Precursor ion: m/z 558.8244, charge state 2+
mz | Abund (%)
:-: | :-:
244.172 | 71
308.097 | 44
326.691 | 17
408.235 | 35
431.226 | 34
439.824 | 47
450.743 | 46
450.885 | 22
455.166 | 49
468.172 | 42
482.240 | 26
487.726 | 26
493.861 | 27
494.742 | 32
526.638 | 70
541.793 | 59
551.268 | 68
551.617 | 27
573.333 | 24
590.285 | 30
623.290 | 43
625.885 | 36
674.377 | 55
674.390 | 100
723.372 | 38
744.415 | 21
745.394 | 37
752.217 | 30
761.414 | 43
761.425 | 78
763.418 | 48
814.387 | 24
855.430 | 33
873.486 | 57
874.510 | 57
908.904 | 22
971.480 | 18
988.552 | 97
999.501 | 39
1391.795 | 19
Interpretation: KNLSTGSGKPK
Match probability: 99%
Modifications: none
Molecular formula: C47H85N15O16
Theoretical neutral mass: 1115.6299 Da
Bonds covered: 7 of 10
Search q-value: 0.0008
Protein match: Glycine N-acyltransferase (Glyat, Q91XE0)
Species: Mus musculus
Identified fragments: 244.172 y2, 573.333 y6, 674.390 y7, 761.414 y8, 874.510 y9, 988.552 y10, 745.394 b8, 873.486 b9

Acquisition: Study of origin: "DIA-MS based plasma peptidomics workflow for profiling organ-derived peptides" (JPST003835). This one is from Mus musculus. Conditions of this sample: material: liver; extract: endogenous peptide extract. The peptides were not produced by a protease digestion step. Instrument: timsTOF HT.